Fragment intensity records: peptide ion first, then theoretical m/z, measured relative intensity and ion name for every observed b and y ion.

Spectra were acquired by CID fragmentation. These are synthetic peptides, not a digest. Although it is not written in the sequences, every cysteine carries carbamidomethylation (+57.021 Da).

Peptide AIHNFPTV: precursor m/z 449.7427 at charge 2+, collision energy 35
185.1284/24 b2;219.1339/159 y2;316.1867/512 y3;322.1874/49 b3;340.6794/122 b6(2+);391.2032/1000 b7(2+);414.2242/12 y7(2+);436.2303/134 b4
463.2551/24 y4;577.2980/24 y5;583.2987/671 b5;680.3515/171 b6;714.3569/37 y6;781.3992/634 b7

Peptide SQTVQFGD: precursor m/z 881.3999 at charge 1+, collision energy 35
317.1456/30 b3;338.1347/10 y3;416.2140/90 b4;466.1932/450 y4;544.2725/340 b5;565.2617/130 y5;666.3093/240 y6;691.3409/1000 b6
748.3624/320 b7;794.3679/20 y7

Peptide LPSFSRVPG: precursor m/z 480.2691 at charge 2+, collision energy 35
173.0921/120 y2;211.1441/100 b2;272.1605/10 y3;298.1761/20 b3;331.6847/10 y6(2+);344.6925/10 b6(2+);375.2007/50 y7(2+);394.2267/30 b7(2+)
423.7271/1000 y8(2+);428.2616/50 y4;442.7531/30 b8(2+);445.2445/40 b4;515.2936/140 y5;662.3621/80 y6;688.3777/20 b6;749.3940/290 y7
787.4461/210 b7;846.4468/40 y8

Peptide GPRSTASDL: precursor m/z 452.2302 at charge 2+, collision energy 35
132.1019/30 y1;247.1288/170 y2;285.6534/20 b6(2+);311.1826/40 b3;329.1694/20 b7(2+);334.1609/80 y3;386.6828/1000 b8(2+);398.2146/10 b4
405.1980/20 y4;499.2623/50 b5;570.2994/250 b6;593.2777/10 y6;657.3315/270 b7;772.3584/280 b8

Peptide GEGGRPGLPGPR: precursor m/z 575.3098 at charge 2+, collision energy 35
272.1717/10 y2;347.2057/20 y7(2+);425.2563/10 y8(2+);426.2459/170 y4;439.7276/10 b10(2+);453.7670/10 y9(2+);457.2154/160 b5;482.2778/1000 y10(2+)
539.3300/40 y5;554.2681/50 b6;596.3515/20 y6;611.2896/20 b7;693.4042/560 y7;724.3737/240 b8;878.4479/60 b10;975.5007/30 b11